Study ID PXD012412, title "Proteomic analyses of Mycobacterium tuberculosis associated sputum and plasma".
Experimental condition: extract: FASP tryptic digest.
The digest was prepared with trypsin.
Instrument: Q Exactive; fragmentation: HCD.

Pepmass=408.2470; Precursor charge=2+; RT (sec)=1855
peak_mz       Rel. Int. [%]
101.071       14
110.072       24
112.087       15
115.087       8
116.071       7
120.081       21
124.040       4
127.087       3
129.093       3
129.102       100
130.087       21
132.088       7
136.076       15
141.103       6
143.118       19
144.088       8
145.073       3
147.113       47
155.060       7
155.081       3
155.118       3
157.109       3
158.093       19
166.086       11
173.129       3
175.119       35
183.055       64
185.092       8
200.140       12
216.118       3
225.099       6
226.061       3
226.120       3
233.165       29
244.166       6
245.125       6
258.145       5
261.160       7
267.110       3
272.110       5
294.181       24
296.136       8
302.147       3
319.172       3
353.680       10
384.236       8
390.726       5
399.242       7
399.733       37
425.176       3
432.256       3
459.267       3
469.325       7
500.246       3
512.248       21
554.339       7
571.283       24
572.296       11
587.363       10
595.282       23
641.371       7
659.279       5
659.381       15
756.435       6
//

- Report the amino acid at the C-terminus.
  R, arginine.

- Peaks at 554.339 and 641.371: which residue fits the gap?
  The difference is 87.032, which corresponds to serine (S), residue mass 87.032.

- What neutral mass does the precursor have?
  It is 814.479 Da, since (m/z − 1.00728) × 2 gives that value.

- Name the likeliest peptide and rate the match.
  RGAVLGSR (99%)

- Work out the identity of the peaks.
    175.119 y1
  319.172 y3
  432.256 y4
  659.381 y7
  384.236 b4
  554.339 b6
  641.371 b7
  157.109 y1-H2O
  158.093 y1-NH3
  245.125 y2-NH3
  302.147 y3-NH3
  399.242 p-H2O++
  399.733 p-NH3++
  112.087 R-NH3 immonium

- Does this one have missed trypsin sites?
  Missed cleavage count: 1; located after R1.

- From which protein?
  Sulfhydryl oxidase 1 (QSOX1, O00391, Homo sapiens), residues 51 to 58.

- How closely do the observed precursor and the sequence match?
  The error is +2.6 ppm relative to the theoretical m/z of 408.2459.